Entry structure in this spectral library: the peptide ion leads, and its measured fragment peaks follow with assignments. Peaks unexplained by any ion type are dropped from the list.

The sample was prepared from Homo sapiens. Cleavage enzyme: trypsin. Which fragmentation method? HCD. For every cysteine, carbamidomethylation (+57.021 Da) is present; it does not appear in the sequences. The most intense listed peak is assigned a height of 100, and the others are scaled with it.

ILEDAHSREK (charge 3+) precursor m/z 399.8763
102.055	18	imm(E)
110.072	60	imm(H)
129.102	100	y1-H2O
130.086	61	y1-NH3
147.113	64	y1
199.180	27	a2
215.139	28	int LE-CO
243.133	11	int LE
245.077	6	int ED
258.144	9	y2-H2O
328.678	21	y5^2+
358.162	10	int LED
364.197	22	y6^2+
421.710	20	y7^2+
477.225	40	y8-H2O^2+
486.229	38	y8^2+
519.290	32	y4
533.770	8	y9-H2O^2+
542.773	56	y9^2+
656.348	19	y5
727.386	18	y6
842.413	21	y7
ID confidence: 0.90